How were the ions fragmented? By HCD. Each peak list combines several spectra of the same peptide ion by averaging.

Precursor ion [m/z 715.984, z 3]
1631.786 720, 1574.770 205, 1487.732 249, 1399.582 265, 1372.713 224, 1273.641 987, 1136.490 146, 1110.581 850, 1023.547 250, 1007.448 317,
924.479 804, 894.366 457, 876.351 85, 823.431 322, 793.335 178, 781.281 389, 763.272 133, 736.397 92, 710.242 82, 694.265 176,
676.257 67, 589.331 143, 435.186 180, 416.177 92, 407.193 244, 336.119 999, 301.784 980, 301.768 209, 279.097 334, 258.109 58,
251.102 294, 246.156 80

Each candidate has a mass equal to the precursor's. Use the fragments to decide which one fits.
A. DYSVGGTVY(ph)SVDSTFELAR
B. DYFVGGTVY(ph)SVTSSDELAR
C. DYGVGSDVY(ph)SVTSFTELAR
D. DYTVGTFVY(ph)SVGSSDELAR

C. Tally of matched b and y ions: 4 for A, 2 for B, 12 for C and 2 for D.

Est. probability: 95%
Assignments: 246.156 = y2 | 589.331 = y5 | 736.397 = y6 | 823.431 = y7 | 924.479 = y8 | 1023.547 = y9 | 1110.581 = y10 | 279.097 = b2 | 336.119 = b3 | 435.186 = b4 | 694.265 = b7 | 793.335 = b8 | 1007.448 = y18-NH3²⁺ | 676.257 = b7-H2O | 251.102 = a2 | 407.193 = a4